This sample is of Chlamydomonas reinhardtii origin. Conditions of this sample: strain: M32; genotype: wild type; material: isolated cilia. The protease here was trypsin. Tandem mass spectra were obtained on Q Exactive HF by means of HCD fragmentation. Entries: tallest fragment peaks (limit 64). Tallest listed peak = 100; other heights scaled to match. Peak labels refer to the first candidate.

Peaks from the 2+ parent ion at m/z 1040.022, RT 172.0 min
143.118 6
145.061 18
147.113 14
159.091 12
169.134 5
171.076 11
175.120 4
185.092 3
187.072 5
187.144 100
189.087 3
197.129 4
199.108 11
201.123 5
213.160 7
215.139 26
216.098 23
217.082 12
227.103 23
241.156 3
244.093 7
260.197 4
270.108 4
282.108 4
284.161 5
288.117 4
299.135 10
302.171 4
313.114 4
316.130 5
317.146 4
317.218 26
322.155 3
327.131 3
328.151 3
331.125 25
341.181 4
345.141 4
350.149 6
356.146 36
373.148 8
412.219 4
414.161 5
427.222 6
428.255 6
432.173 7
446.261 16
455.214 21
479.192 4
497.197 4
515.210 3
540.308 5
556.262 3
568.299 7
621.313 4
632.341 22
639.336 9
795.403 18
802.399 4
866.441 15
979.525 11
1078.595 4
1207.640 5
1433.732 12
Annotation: 147.113 y1+ +K, 260.197 y2+ +L, 317.218 y3+ +G, 446.261 y4+ +E, 632.341 y5+ +W, 795.403 y6+ +Y, 866.441 y7+ +A, 979.525 y8+ +L, 1078.595 y9+ +V, 1207.640 y10+ +E, 1433.732 y12+ +PE, 215.139 b2+ +TI, 302.171 b3+ +S, 428.255 y4-H2O+, 197.129 b2-H2O+, 284.161 b3-H2O+, 341.181 b4-H2O+, 412.219 b5-H2O+, 187.144 a2+, 145.061 internal SG, 187.072 internal AD, 189.087 internal DT-CO, 199.108 internal TP, 201.123 internal IS, 213.160 internal VL, 216.098 internal SGA, 217.082 internal DT, 227.103 internal PE, 244.093 internal GAD, 270.108 internal ADT-H2O, 288.117 internal ADT, 316.130 internal WE, 322.155 internal YW-CO, 328.151 internal TPE, 331.125 internal SGAD, 345.141 internal GADT, 350.149 internal YW, 356.146 internal PEE, 373.148 internal WEG, 455.214 internal PEEV, 479.192 internal YWE, 568.299 internal PEEVL, 639.336 internal PEEVLA, 159.091 imm. W
ID: TISGADTPEEVLAYWEGLK
Match confidence: firm, 99%
Modifications: none
Calculated monoisotopic mass: 2078.0208 Da
Matched intensity: 85%
Backbone bonds with an ion: 13 of 18
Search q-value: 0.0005
Observed mass: 2078.029 Da